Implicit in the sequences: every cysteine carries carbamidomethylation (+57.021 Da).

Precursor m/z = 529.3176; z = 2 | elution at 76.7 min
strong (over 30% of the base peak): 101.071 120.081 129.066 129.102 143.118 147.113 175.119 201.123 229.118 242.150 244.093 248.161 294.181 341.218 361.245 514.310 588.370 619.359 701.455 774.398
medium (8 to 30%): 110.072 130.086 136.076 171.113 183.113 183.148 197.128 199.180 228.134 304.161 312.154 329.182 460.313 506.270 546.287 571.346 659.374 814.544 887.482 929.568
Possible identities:
- GADLLQVLTK, almost certain, 99%
Chemical formula: C47H84N12O15
Calculated mass: 1056.6179 Da
Precursor mass error: +2.6 ppm
Intensity explained: 44%
Backbone bonds with an ion: 8 of 9
Protein's organism: Homo sapiens
Termini: one end was not made by the enzyme
Order not fixed by the main ion series: G1-A2
Interpreted peaks: 244.093 (b3), 701.455 (y6), 101.071 (a2), 129.066 (b2), 129.102 (y1-H2O), 588.370 (y5), 147.113 (y1), 341.218 (internal LQV), 361.245 (y3), 248.161 (y2), 460.313 (y4), 929.568 (y8), 130.086 (y1-NH3), 814.544 (y7), 571.346 (y5-NH3)

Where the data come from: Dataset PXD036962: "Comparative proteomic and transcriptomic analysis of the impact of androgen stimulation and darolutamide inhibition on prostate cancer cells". Organism: Homo sapiens. Enzyme used for proteolysis: trypsin. Instrument and fragmentation method: Q Exactive Plus, HCD.